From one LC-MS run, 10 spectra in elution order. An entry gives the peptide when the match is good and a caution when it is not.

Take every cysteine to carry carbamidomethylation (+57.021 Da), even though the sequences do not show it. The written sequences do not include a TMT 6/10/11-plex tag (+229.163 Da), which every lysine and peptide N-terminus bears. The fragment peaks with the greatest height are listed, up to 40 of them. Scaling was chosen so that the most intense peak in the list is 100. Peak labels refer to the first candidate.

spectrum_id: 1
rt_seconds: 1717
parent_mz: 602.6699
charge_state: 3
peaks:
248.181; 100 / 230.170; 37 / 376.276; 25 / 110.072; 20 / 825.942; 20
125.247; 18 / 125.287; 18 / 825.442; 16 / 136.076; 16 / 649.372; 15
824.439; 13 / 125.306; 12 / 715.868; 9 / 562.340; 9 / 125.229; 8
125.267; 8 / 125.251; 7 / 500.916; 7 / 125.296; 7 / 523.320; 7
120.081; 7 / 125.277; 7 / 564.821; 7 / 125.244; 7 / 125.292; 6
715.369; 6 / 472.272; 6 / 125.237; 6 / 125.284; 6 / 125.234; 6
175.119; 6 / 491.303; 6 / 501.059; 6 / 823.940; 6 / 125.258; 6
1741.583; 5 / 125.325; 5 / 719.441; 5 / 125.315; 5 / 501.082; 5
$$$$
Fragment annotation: 136.076 is Y immonium | 230.170 is tag ion | 376.276 is y1 | 491.303 is y2 | 523.320 is b3-NH3 | 562.340 is y3 | 649.372 is y4 | 715.369 is b12(2+) | 715.868 is b12(2+) iso1 | 719.441 is b5-NH3
Best hit: GPRPVEAGYSADK as its M+1 isotope
Estimated probability: 85%
Calculated mass: 1803.9885 Da

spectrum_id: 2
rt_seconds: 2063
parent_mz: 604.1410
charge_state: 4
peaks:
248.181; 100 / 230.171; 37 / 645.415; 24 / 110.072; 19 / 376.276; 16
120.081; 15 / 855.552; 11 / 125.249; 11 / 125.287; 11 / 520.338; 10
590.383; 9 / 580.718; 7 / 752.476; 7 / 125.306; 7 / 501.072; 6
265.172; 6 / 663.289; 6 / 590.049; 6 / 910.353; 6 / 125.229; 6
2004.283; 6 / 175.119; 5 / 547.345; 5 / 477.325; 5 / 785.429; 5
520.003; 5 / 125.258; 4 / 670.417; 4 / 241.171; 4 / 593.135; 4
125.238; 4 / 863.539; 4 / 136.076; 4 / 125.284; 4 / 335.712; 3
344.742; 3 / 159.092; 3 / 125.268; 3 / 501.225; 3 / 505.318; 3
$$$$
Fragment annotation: 230.171 is tag ion | 344.742 is b2(2+) | 376.276 is y1 | 477.325 is y2 | 520.003 is b9(3+) | 520.338 is b9(3+) iso1 | 590.049 is b11(3+) | 590.383 is b11(3+) iso1 | 645.415 is y4 | 855.552 is y6
Best hit: TKPAATATKPLPATK as its M+1 isotope
Estimated probability: 80%

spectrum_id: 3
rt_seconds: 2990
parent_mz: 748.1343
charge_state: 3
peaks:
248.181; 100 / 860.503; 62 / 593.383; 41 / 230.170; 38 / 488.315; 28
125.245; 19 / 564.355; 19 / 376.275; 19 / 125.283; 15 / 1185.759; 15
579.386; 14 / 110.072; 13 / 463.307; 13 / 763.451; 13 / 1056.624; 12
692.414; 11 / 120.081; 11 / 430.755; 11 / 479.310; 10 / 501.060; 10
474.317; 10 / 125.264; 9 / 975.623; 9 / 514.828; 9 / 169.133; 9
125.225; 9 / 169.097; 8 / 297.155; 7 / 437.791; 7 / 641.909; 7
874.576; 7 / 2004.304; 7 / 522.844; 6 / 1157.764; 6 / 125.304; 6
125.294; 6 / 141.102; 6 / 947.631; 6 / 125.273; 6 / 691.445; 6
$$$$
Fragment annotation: 141.102 is int PA-CO | 169.097 is int PA | 230.170 is tag ion | 297.155 is int PAQ | 376.275 is y1 | 430.755 is y6(2+) | 437.791 is b4(2+) | 463.307 is y2 | 479.310 is b5-H2O(2+) | 488.315 is b5(2+) | 564.355 is y3 | 593.383 is b7(2+) | 641.909 is b8(2+) | 691.445 is b9(2+) | 692.414 is y4 | 763.451 is y5 | 860.503 is y6 | 874.576 is b4 | 947.631 is a5 | 975.623 is b5 | 1056.624 is y8 | 1157.764 is a7 | 1185.759 is b7
Best hit: KSLSTPLPVPAQTSK as its M+1 isotope
Estimated probability: 99%
Calculated mass: 2240.3713 Da

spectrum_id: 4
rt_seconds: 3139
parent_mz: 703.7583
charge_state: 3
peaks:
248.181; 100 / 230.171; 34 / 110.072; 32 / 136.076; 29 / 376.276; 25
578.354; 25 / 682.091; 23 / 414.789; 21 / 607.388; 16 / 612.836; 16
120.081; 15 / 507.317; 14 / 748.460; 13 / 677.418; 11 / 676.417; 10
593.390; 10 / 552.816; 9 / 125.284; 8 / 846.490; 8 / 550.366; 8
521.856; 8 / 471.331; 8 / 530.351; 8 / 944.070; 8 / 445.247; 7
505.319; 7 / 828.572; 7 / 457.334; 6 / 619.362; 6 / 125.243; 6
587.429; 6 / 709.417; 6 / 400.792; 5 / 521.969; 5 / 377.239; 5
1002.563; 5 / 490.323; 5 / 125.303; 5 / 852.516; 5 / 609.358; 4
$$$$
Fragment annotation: 230.171 is tag ion | 376.276 is y1 | 414.789 is b3(2+) | 471.331 is b4(2+) | 507.317 is y2 | 521.856 is b5(2+) | 550.366 is b6(2+) | 578.354 is y3 | 587.429 is b1 | 607.388 is b7(2+) | 682.091 is precursor-CH4SO(3+) | 709.417 is b9(2+) | 748.460 is y5 | 828.572 is b3 | 1002.563 is y8-CH4SO
Best hit: KLQITGNM(ox)GLAMK as its M+1 isotope
Estimated probability: 99%
Calculated mass: 2107.2466 Da

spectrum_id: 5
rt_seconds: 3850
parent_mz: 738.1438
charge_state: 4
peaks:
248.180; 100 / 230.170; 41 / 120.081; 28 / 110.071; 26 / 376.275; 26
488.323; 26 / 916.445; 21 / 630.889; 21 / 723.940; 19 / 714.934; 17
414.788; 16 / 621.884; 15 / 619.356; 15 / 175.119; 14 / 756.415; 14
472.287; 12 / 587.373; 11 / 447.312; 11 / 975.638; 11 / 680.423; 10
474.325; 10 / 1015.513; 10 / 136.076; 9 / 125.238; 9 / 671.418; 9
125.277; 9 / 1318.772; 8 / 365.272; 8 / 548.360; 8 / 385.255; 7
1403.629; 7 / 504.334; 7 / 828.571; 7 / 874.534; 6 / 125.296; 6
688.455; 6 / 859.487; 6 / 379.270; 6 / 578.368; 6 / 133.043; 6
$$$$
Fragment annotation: 110.071 is H immonium | 120.081 is F immonium | 133.043 is C(cam) immonium | 175.119 is y1 | 230.170 is tag ion | 379.270 is b3(2+) | 385.255 is y3 | 414.788 is b4(2+) | 472.287 is y4 | 488.323 is b5(2+) | 578.368 is b7-H2O(2+) | 587.373 is b7(2+) | 619.356 is y5 | 621.884 is b8-H2O(2+) | 630.889 is b8(2+) | 671.418 is b9-H2O(2+) | 680.423 is b9(2+) | 714.934 is b10-H2O(2+) | 723.940 is b10(2+) | 756.415 is y6 | 828.571 is b4 | 916.445 is y7 | 975.638 is b5 | 1015.513 is y8 | 1403.629 is y11
Best hit: KGIAFPTSVSVNNCVCHFSPLR as its M+1 isotope
Estimated probability: 90%
Calculated mass: 2947.5566 Da

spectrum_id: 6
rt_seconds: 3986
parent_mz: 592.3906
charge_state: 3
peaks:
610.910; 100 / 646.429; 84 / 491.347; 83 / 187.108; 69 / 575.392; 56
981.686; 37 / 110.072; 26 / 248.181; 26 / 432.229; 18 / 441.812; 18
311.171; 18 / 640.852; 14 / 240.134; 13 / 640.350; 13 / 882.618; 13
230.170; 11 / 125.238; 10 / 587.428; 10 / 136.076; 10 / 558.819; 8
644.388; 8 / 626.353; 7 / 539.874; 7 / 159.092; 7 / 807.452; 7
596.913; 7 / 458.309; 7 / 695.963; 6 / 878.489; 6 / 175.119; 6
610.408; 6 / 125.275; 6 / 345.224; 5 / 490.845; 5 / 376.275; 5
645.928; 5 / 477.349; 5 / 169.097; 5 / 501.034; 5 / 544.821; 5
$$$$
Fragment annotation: 169.097 is y2-H2O | 187.108 is y2 | 230.170 is tag ion | 240.134 is int PAA | 311.171 is int PAAA | 441.812 is b4(2+) | 491.347 is b5(2+) | 539.874 is b6(2+) | 575.392 is b7(2+) | 587.428 is b1 | 610.910 is b8(2+) | 646.429 is b9(2+) | 695.963 is b10(2+) | 882.618 is b4 | 981.686 is b5
Best hit: KPVVVPAAAVVVPA
Estimated probability: 99%
Calculated mass: 1774.1486 Da
Precursor mass error: +0.8 ppm

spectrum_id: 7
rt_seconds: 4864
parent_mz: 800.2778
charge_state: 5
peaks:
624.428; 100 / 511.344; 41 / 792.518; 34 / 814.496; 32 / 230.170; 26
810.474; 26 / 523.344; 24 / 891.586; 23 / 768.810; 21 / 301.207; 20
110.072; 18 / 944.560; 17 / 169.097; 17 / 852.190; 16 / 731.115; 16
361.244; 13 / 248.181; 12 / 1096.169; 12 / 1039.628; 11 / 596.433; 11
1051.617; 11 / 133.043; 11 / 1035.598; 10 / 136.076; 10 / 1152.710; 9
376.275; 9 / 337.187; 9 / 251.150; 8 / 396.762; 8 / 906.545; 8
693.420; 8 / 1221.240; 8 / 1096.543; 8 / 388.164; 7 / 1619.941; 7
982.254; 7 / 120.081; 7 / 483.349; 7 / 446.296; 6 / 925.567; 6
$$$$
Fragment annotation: 110.072 is H immonium | 120.081 is F immonium | 133.043 is C(cam) immonium | 136.076 is Y immonium | 169.097 is int PA | 230.170 is tag ion | 251.150 is int LH | 301.207 is b1 | 376.275 is y1 | 388.164 is int CIN | 483.349 is a3 | 511.344 is b3 | 523.344 is y2 | 596.433 is a4 | 624.428 is b4 | 693.420 is y12(3+) | 731.115 is y13(3+) | 768.810 is y14(3+) | 792.518 is b6 | 810.474 is y10(2+) | 814.496 is y15(3+) | 852.190 is y16(3+) | 891.586 is b7 | 906.545 is y17(3+) | 944.560 is y18(3+) | 982.254 is y19(3+) | 1035.598 is y20(3+) | 1039.628 is y12(2+) | 1051.617 is b8 | 1096.169 is y13(2+) | 1152.710 is y14(2+) | 1221.240 is y15(2+) | 1619.941 is y10
Best hit: APLLPAVCINYLHLITKPVLGKEEDFK as its M+2 isotope
Estimated probability: 90%
Other possibilities: APLLPAVCIN(deam)YLHLITKPVLGKEEDFK as its M+1 isotope (5%)
The extra dalton could be deamidation or an isotope peak.
Calculated mass: 3994.3505 Da

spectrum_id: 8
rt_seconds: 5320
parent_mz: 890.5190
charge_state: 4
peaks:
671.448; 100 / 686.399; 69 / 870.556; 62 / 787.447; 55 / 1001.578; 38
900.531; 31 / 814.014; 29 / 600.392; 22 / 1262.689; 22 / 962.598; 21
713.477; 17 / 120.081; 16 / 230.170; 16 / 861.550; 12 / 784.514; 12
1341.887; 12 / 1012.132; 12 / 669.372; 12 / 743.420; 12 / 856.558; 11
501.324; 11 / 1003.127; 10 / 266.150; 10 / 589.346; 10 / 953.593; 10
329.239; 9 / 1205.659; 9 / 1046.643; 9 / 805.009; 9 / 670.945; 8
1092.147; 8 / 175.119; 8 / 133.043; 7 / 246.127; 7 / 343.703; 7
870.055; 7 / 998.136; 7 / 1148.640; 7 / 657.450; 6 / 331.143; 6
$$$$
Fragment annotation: 120.081 is F immonium | 133.043 is C(cam) immonium | 175.119 is y1 | 230.170 is tag ion | 266.150 is int PPA | 329.239 is b1 | 331.143 is int CLG | 343.703 is y6(2+) | 501.324 is b3 | 589.346 is y5 | 600.392 is b4 | 669.372 is y6-NH3 | 671.448 is b9(2+) | 686.399 is y6 | 713.477 is b5 | 784.514 is b6 | 787.447 is y7 | 805.009 is b12-H2O(2+) | 814.014 is b12(2+) | 861.550 is b13-H2O(2+) | 870.556 is b13(2+) | 900.531 is y8 | 953.593 is b15-H2O(2+) | 962.598 is b15(2+) | 1001.578 is y9 | 1003.127 is b16-H2O(2+) | 1012.132 is b16(2+) | 1092.147 is b17(2+) | 1148.640 is y10 | 1205.659 is y11 | 1262.689 is y12 | 1341.887 is b9
Best hit: VTAVLASLKPSTLPSVCLGGFTITPPAVFR as its M+1 isotope
Estimated probability: 99%
Calculated mass: 3557.0461 Da

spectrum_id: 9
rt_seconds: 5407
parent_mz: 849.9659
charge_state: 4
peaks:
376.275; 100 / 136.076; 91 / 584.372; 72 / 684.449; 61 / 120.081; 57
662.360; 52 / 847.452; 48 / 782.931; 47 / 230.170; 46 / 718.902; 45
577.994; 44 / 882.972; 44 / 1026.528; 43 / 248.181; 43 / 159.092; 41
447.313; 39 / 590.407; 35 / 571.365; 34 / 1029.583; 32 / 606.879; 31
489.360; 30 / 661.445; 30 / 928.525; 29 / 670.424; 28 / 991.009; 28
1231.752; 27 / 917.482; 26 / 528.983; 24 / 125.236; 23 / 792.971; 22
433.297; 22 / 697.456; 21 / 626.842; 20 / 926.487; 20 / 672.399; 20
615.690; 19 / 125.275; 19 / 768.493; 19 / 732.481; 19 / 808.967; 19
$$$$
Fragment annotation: 120.081 is F immonium | 136.076 is Y immonium | 230.170 is tag ion | 376.275 is y1 | 489.360 is y2 | 528.983 is b9(3+) | 577.994 is b10(3+) | 590.407 is y3 | 606.879 is b6(2+) | 615.690 is b11(3+) | 661.445 is y4 | 672.399 is b7(2+) | 732.481 is y5 | 792.971 is b9(2+) | 1026.528 is y15(2+)
Best hit: KFDLIHMIQM(ox)LYYVDDYAATLK as its M+2 isotope
Estimated probability: 90%
Calculated mass: 3393.8325 Da

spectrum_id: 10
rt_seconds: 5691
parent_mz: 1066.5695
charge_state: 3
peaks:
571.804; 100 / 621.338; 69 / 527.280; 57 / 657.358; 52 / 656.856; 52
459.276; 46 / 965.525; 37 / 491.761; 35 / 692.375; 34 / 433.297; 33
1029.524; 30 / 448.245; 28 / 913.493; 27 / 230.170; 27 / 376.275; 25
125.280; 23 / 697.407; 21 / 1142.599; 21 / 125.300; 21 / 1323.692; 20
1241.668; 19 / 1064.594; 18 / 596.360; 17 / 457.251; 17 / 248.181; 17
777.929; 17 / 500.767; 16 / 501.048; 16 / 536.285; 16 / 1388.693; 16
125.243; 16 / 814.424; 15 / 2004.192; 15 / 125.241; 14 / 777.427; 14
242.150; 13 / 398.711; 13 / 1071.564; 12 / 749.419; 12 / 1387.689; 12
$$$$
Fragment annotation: 230.170 is tag ion | 242.150 is int AAV | 376.275 is y1 | 433.297 is y2 | 459.276 is b3 | 596.360 is y3 | 697.407 is y4 | 814.424 is b8 | 913.493 is b9 | 965.525 is y7-CH4SO | 1029.524 is y7 | 1064.594 is y8-CH4SO | 1071.564 is b11 | 1142.599 is b12 | 1241.668 is b13 | 1323.692 is y11-CH4SO | 1387.689 is y11 | 1388.693 is y11 iso1
Best hit: SAAPGGGSVSAAVAALGAALGAMVGQM(ox)TYGK as its M+2 isotope
Estimated probability: 90%
Calculated mass: 3194.6833 Da

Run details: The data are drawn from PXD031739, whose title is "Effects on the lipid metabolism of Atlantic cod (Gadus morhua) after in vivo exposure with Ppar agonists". The sample derives from Gadus morhua. Recorded for this sample: material: liver. Proteins were digested with trypsin. These are HCD spectra acquired on Q Exactive.